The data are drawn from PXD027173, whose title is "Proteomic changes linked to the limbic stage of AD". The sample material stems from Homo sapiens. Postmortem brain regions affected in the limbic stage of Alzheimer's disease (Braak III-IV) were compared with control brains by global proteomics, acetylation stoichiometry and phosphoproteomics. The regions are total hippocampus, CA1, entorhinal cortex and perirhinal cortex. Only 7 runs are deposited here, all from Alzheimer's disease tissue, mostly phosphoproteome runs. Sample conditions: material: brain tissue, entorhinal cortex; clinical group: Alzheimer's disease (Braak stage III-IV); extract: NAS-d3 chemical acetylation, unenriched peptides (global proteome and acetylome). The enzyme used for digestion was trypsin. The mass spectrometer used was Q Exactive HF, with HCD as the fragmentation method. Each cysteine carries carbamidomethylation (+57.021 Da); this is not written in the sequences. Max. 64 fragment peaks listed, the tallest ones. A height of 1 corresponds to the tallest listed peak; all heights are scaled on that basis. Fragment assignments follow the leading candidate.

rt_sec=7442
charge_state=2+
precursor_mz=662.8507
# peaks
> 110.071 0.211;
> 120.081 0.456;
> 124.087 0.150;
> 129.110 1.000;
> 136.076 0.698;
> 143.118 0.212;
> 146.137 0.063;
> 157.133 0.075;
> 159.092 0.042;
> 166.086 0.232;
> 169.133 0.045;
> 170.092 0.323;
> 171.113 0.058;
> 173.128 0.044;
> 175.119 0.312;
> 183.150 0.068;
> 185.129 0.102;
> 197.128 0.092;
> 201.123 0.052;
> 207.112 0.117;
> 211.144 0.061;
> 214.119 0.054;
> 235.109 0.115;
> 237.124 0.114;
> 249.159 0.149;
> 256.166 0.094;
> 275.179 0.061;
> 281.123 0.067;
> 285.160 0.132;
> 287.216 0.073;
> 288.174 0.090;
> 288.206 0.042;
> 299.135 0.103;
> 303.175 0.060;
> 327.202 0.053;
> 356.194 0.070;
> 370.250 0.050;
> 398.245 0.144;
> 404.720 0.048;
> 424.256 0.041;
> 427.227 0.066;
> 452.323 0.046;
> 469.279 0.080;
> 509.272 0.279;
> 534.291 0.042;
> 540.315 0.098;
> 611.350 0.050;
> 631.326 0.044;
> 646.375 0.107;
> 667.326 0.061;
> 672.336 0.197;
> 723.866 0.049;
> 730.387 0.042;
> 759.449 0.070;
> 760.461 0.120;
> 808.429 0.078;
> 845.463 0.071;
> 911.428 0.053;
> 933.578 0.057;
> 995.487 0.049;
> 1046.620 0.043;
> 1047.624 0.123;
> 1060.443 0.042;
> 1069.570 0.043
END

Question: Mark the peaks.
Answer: imm. F = 120.081; imm. Y = 136.076; a2 = 157.133; y1 = 166.086; b2 = 185.129; internal AAA = 214.119; y2 = 237.124; b3 = 256.166; b4 = 327.202; b5 = 398.245; b6 = 469.279; b7 = 540.315; b8 = 611.350; b10-H2O = 808.429

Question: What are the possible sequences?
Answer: LAAAAAAAQSVYAF
Probability correct: 0.99
Alternative assignments: n/a

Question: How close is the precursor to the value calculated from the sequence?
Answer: We calculate m/z 662.8484, so the error is +3.4 ppm.

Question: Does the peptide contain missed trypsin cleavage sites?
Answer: Zero missed sites.

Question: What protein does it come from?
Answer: Glutathione peroxidase 1 (GPX1, P07203), residues 6 to 19.